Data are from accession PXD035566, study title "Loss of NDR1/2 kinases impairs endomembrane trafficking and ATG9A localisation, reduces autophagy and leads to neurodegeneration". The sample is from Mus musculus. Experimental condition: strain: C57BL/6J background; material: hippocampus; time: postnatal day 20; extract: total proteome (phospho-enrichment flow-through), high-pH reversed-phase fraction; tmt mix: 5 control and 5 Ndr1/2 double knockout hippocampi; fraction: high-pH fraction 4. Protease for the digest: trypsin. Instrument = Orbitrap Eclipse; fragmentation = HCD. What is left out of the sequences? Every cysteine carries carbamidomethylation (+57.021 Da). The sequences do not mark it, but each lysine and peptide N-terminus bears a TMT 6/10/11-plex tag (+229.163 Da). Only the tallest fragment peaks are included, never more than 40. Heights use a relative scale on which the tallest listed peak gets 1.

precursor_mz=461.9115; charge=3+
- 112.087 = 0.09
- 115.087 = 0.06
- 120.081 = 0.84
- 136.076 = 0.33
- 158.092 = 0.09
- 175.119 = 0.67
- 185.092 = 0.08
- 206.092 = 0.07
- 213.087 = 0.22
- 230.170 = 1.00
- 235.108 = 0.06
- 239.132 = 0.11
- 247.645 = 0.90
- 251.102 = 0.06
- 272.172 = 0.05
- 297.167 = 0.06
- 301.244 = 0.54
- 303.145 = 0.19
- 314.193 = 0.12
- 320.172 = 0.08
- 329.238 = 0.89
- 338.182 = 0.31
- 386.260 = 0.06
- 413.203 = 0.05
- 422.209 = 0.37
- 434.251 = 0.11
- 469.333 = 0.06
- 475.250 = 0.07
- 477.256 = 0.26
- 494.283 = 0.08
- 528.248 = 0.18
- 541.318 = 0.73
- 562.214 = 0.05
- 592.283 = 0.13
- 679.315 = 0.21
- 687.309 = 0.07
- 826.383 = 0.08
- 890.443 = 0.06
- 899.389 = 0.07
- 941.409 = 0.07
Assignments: Imm-R-NH3 (112.087); Imm-F (120.081); Imm-Y (136.076); y1-NH3 (158.092); y1 (175.119); int(PD-CO) (185.092); int(PD) (213.087); whole tag (230.170); int(FS) (235.108); y3-NH3++ (239.132); y3++ (247.645); a1 (301.244); y2-NH3 (314.193); int(YR) (320.172); b1 (329.238); y6-H2O++ (413.203); y6++ (422.209); y3-NH3 (477.256); y3 (494.283); y8++ (528.248); b3 (541.318); int(PDFSD) (562.214); y4-NH3 (592.283); y5-NH3 (679.315); y6-NH3 (826.383); b6 (890.443); y7-NH3 (941.409)
Peptide call: VPDFSDYRR (secure, 99%)
PTMs: only the fixed ones
Mass error: -1.4 ppm
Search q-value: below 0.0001
Source protein: Cytochrome b-c1 complex subunit Rieske, mitochondrial (Uqcrfs1, Q9CR68)
Precursor neutral mass: 1382.713 Da
Stretches of unproven order: P2-D3, F4-D6, Y7-R8